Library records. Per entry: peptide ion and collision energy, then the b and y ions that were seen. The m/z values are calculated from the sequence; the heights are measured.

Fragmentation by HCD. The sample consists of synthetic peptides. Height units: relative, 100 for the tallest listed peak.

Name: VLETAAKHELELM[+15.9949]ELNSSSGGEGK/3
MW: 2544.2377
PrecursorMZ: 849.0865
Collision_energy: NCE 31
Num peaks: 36
147.113 7 y1
204.134 38 y2
213.160 75 b2
333.177 8 y3
342.202 12 b3
425.743 4 b8++
443.250 4 b4
447.220 36 y5
490.264 7 b9++
514.287 6 b5
534.252 32 y6
546.806 8 b10++
585.324 8 b6
606.264 4 y12++
611.327 12 b11++
621.284 35 y7
667.869 10 b12++
708.316 64 y8
741.387 8 b13++
805.908 15 b14++
822.359 100 y9
862.450 12 b15++
916.920 8 y17++
935.443 43 y10
979.521 10 b9
980.968 6 y18++
1052.005 6 y20++
1064.485 40 y11
1092.605 12 b10
1102.529 11 y21++
1167.050 8 y22++
1211.521 17 y12
1221.647 21 b11
1324.605 11 y13
1334.731 7 b12
1453.647 6 y14

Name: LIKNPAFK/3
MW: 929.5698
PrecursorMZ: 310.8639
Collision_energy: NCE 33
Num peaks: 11
147.113 100 y1
227.175 6 b2
231.639 13 y4++
294.181 72 y2
352.708 9 y6++
355.270 3 b3
365.218 28 y3
462.271 64 y4
469.313 27 b4
576.314 20 y5
704.409 14 y6

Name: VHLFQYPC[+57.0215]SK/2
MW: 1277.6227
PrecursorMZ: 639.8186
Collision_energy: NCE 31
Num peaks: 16
147.113 4 y1
234.145 7 y2
237.135 100 b2
350.219 40 b3
394.175 9 y3
491.228 77 y4
497.287 4 b4
521.755 2 y8++
590.284 41 y9++
625.346 5 b5
654.292 24 y5
782.350 8 y6
788.409 10 b6
929.419 47 y7
1042.503 59 y8
1179.562 2 y9

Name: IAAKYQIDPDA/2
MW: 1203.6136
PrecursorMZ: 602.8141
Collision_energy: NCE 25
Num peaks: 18
185.128 21 b2
205.082 3 y2
256.166 3 b3
302.135 100 y3
384.261 4 b4
417.162 24 y4
452.250 10 b8++
500.777 2 b9++
530.246 2 y5
547.324 4 b5
558.290 8 b10++
675.382 9 b6
788.466 17 b7
821.368 1 y7
903.493 50 b8
949.463 2 y8
1020.500 14 y9
1091.537 7 y10

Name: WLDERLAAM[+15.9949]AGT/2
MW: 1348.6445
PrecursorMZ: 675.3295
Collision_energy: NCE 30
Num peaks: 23
120.066 45 y1
177.087 31 y2
248.124 13 y3
300.171 52 b2
395.159 20 y4
415.198 14 b3
442.735 10 b7++
466.197 10 y5
478.253 38 b8++
551.771 97 b9++
587.290 25 b10++
615.800 10 b11++
700.341 24 b5
806.419 8 y8
813.425 27 b6
884.462 82 b7
935.461 20 y9
955.500 90 b8
1050.488 100 y10
1102.535 77 b9
1163.573 25 y11
1173.572 34 b10
1230.594 11 b11

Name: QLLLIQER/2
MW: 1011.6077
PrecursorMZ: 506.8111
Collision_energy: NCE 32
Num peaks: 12
175.119 15 y1
242.150 20 b2
273.156 1 y4++
304.162 8 y2
329.698 2 y5++
355.234 14 b3
432.220 48 y3
468.318 2 b4
545.304 87 y4
658.388 77 y5
771.472 100 y6
884.556 8 y7

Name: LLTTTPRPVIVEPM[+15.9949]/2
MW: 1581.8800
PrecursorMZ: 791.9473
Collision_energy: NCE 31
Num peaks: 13
166.053 16 y1
227.175 5 b2
263.106 100 y2
328.223 2 b3
392.149 2 y3
783.472 1 b7
979.594 1 b9
1053.576 5 y9
1092.678 5 b10
1191.746 9 b11
1255.672 1 y11
1320.789 43 b12
1356.719 2 y12